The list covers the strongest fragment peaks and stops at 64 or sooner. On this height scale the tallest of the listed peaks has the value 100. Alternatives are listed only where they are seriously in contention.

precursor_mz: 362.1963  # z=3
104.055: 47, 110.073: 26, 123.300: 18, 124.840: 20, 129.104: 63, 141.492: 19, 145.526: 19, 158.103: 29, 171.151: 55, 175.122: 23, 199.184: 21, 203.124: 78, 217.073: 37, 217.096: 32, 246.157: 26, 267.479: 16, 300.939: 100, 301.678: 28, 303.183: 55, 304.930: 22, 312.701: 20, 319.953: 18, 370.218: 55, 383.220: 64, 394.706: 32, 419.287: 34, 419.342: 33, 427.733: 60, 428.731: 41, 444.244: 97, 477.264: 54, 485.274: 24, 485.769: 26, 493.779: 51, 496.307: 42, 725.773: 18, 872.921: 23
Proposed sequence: MVDDKLHAR (moderate); MVDDKIHAR (very weak)
Leucine and isoleucine cannot be told apart here.
Precursor neutral mass: 1083.567 Da
Assigned peaks (best match):
104.055: M immonium
110.073: H immonium
175.122: y1
203.124: a2
246.157: y2
312.701: y5^2+
370.218: y6^2+
383.220: y3
427.733: y7^2+
477.264: y8^2+
496.307: y4

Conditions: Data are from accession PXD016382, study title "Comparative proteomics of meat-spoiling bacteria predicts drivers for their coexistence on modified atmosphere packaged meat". The sample: material: bacterial cells; medium: meat simulation medium; time: exponential growth phase. The proteins were cleaved with trypsin. Instrument: Q Exactive HF-X, HCD.